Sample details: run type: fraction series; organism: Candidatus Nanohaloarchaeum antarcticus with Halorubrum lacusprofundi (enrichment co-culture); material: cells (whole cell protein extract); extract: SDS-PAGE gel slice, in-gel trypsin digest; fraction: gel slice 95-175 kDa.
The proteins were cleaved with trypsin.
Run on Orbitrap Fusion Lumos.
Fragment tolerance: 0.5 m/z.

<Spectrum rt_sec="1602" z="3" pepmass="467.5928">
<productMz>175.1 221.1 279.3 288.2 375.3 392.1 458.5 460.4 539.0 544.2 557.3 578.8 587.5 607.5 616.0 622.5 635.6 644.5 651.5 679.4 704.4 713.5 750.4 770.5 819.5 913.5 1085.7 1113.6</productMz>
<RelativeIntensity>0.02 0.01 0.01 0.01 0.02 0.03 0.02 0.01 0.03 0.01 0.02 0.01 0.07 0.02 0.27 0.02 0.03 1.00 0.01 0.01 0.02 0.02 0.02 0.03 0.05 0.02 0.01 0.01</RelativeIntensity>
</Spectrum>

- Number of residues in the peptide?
  13 residues long.

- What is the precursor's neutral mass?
  Take the m/z, subtract 1.00728, multiply what remains by 3, and you get 1399.757 Da.

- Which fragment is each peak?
  y12^2+ (644.5) | y11^2+ (616.0) | y10^2+ (587.5) | y7 (819.5) | y9^2+ (539.0) | y12-H2O^2+ (635.6) | y10^3+ (392.1) | b8 (750.4) | y3 (375.3) | y1 (175.1)

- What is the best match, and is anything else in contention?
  {"IGGPTRPAFETVR": "almost certain"}

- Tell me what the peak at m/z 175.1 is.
  m/z 175.1: y1, the last residue (R), charge 1+.

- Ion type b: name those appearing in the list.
  b8.

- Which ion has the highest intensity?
  That's y12^2+ at m/z 644.5, in other words the last 12 residues (GGPTRPAFETVR), charge 2+.